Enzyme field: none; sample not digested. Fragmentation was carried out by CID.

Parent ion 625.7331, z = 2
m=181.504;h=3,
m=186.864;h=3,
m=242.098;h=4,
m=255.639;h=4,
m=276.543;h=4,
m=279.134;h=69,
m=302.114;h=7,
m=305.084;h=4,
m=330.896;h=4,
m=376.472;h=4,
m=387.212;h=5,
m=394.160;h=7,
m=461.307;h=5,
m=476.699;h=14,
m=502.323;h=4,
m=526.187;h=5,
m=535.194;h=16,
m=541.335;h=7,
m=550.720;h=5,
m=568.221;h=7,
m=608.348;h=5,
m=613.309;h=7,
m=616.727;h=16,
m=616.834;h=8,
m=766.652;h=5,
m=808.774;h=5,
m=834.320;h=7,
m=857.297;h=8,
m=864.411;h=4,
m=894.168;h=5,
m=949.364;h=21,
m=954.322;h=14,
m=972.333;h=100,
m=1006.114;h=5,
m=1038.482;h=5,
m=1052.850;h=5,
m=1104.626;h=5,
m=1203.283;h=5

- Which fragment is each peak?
  m/z 279.134: y2 +PY
m/z 394.160: y3 +D
m/z 568.221: y5 +SS
m/z 834.320: y7 +EH
m/z 949.364: y8 +D
m/z 302.114: b2 +DW
m/z 857.297: b7
m/z 972.333: b8 +D
m/z 535.194: b9 2+ +P
m/z 954.322: b8-H2O
m/z 526.187: b9-H2O 2+
m/z 616.727: p-H2O 2+

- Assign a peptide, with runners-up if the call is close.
  DWDEHSSDPY (confidence 99%)

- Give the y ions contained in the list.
  y2, y3, y5, y7 and y8.

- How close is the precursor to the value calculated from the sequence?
  The calculated m/z equals 625.7335; accordingly, the error equals -0.6 ppm.

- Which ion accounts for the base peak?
  It is b8 at m/z 972.333: the first 8 residues (DWDEHSSD), charge 1+.